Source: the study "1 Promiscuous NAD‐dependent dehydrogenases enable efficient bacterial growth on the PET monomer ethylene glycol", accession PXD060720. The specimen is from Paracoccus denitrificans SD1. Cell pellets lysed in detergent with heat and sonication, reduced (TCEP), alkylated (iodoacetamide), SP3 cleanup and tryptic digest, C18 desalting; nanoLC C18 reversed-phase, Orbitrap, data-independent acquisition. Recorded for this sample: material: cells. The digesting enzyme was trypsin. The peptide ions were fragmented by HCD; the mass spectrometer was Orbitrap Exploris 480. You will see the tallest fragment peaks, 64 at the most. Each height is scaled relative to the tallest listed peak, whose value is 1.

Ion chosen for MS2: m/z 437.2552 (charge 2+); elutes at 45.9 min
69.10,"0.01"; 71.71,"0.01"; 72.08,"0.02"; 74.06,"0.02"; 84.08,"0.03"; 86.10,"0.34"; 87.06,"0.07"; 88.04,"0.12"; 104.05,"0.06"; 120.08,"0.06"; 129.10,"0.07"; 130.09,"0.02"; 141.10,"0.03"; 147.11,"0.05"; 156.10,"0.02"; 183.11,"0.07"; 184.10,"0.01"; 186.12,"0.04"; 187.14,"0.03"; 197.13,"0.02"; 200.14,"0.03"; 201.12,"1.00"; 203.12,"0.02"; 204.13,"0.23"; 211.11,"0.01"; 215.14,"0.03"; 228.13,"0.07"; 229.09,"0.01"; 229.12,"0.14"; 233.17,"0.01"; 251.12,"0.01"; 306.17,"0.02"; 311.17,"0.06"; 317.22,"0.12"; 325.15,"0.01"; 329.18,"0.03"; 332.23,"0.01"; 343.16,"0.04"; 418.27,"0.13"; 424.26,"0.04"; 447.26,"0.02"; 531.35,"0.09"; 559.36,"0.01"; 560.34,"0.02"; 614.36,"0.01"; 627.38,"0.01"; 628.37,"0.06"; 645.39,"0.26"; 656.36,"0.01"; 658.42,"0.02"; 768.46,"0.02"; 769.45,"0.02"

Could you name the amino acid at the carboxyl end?
Lysine (K).

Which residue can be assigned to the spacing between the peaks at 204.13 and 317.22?
A residue mass of 113.08, that of leucine or isoleucine (L/I), matches the observed gap of 113.09.

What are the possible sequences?
DLNLTIGK (very high, 99%)

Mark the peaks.
147.11,y1
204.13,y2
317.22,y3
418.27,y4
531.35,y5
645.39,y6
229.12,b2
343.16,b3
129.10,y1-18
130.09,y1-17
186.12,y2-18
627.38,y6-18
628.37,y6-17
211.11,b2-18
325.15,b3-18
88.04,a1
201.12,a2
187.14,int LT-28
197.13,int LT-18
200.14,int LN-28
215.14,int LT
228.13,int LN
311.17,int NLT-18
329.18,int NLT
74.06,immonium T
84.08,immonium K-17
86.10,immonium L/I
87.06,immonium N

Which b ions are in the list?
b2 and b3.

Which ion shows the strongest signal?
That's a2 at m/z 201.12, in other words the first 2 residues (DL), charge 1+, minus CO.

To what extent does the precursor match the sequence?
Against the calculated m/z of 437.2556, the error is -1.0 ppm.